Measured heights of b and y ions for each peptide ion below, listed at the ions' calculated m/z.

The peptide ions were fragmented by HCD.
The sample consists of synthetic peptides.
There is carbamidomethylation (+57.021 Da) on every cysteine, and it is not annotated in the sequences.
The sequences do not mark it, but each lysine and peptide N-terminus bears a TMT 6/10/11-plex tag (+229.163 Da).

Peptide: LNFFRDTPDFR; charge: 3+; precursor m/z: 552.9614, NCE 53
175.12,59 <y1+>
322.19,100 <y2+>
343.25,26 <b1+>
437.21,2 <y3+>
454.27,1 <b5++>
457.30,35 <b2+>
511.78,3 <b6++>
534.27,2 <y4+>
604.37,8 <b3+>
635.31,2 <y5+>
751.43,2 <b4+>

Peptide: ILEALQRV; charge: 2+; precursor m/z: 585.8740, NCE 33
343.25,2 <b1+>
527.33,3 <b7++>
585.38,13 <b3+>
586.37,100 <y5+>
656.42,2 <b4+>
769.50,2 <b5+>
828.49,2 <y7+>

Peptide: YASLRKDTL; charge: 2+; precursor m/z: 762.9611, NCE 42
393.23,81 <b1+>
464.27,48 <b2+>
551.30,58 <b3+>
589.38,16 <b6++>
646.89,100 <b7++>
664.39,24 <b4+>
697.41,12 <b8++>
705.43,31 <y4+>
820.49,33 <b5+>
1061.65,7 <y7+>
1132.69,20 <y8+>

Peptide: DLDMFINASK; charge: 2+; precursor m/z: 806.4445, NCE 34
345.20,48 <b1+>
376.28,27 <y1+>
458.28,17 <b2+>
463.31,30 <y2+>
534.34,22 <y3+>
573.31,100 <b3+>
648.39,42 <y4+>
704.35,32 <b4+>
761.47,25 <y5+>
851.42,41 <b5+>
908.54,18 <y6+>
964.50,18 <b6+>
1039.58,28 <y7+>
1078.54,12 <b7+>
1149.58,9 <b8+>
1154.61,9 <y8+>
1236.61,5 <b9+>
1267.69,7 <y9+>

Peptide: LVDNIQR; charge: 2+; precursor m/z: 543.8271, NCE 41
175.12,78 <y1+>
303.18,11 <y2+>
343.25,39 <b1+>
416.26,7 <y3+>
442.32,23 <b2+>
530.30,87 <y4+>
557.35,91 <b3+>
645.33,11 <y5+>
671.39,100 <b4+>
744.40,20 <y6+>
784.48,15 <b5+>

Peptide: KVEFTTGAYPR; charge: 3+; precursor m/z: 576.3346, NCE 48
175.12,51 <y1+>
272.17,49 <y2+>
294.22,46 <b1++>
343.75,19 <b2++>
408.27,100 <b3++>
435.24,10 <y3+>
481.81,32 <b4++>
506.27,7 <y4+>
532.33,35 <b5++>
563.29,26 <y5+>
582.86,22 <b6++>
587.43,17 <b1+>
611.37,36 <b7++>
646.88,4 <b8++>
664.34,19 <y6+>
686.50,4 <b2+>
765.39,11 <y7+>
815.54,7 <b3+>
912.46,15 <y8+>
962.61,6 <b4+>
1041.50,7 <y9+>
1140.57,9 <y10+>

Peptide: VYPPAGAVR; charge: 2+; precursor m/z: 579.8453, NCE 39
175.12,70 <y1+>
274.19,4 <y2+>
285.67,3 <y6++>
329.24,100 <b1+>
334.20,7 <y7++>
345.22,2 <y3+>
402.25,4 <y4+>
473.28,3 <y5+>
492.30,69 <b2+>
570.34,15 <y6+>
589.35,5 <b3+>
667.39,52 <y7+>
757.44,4 <b5+>
814.47,12 <b6+>
830.45,32 <y8+>
885.50,12 <b7+>
984.57,4 <b8+>

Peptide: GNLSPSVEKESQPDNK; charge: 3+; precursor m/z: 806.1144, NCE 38
287.19,18 <b1+>
351.70,2 <y4++>
376.28,25 <y1+>
401.23,48 <b2+>
490.32,100 <y2+>
514.32,39 <b3+>
601.35,55 <b4+>
605.35,7 <y3+>
685.91,14 <b9++>
702.40,91 <y4+>
750.43,20 <b10++>
766.92,5 <y9++>
785.44,11 <b6+>
793.94,14 <b11++>
816.45,2 <y10++>
830.46,7 <y5+>
857.97,20 <b12++>
884.50,7 <b7+>
908.50,16 <y12++>
917.49,14 <y6+>
952.01,9 <y13++>
964.01,18 <b14++>
1013.55,9 <b8+>
1021.03,2 <b15++>
1046.53,7 <y7+>

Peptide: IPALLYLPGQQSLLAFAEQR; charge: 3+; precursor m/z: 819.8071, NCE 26
175.12,3 <y1+>
303.18,8 <y2+>
343.25,10 <b1+>
432.22,8 <y3+>
503.26,16 <y4+>
624.43,16 <b4+>
650.33,23 <y5+>
721.36,26 <y6+>
722.88,99 <y13++>
737.51,52 <b5+>
779.42,13 <y14++>
834.45,25 <y7+>
900.58,55 <b6+>
947.53,11 <y8+>
1013.66,100 <b7+>
1034.56,17 <y9+>
1162.62,11 <y10+>
1167.73,2 <b9+>
1290.68,3 <y11+>
1295.79,4 <b10+>
1347.70,5 <y12+>
1444.75,53 <y13+>

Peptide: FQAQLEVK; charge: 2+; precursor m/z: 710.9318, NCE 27
376.28,100 <y1+>
377.24,82 <b1+>
475.34,77 <y2+>
505.30,67 <b2+>
576.33,47 <b3+>
604.39,49 <y3+>
704.39,58 <b4+>
717.47,51 <y4+>
817.48,33 <b5+>
845.53,33 <y5+>
916.57,38 <y6+>
946.52,56 <b6+>
1044.63,41 <y7+>
1045.59,50 <b7+>

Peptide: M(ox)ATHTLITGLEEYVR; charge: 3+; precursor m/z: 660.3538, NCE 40
175.12,71 <y1+>
274.19,55 <y2+>
343.68,84 <b4++>
394.20,76 <b5++>
437.25,29 <y3+>
448.24,13 <b2+>
450.74,8 <b6++>
540.29,2 <y9++>
549.29,64 <b3+>
566.29,38 <y4+>
586.32,2 <b9++>
686.35,14 <b4+>
707.38,4 <b11++>
787.40,6 <b5+>
808.42,12 <y6+>
865.44,51 <y7+>
966.49,100 <y8+>
1079.57,47 <y9+>
1192.66,22 <y10+>
1293.70,8 <y11+>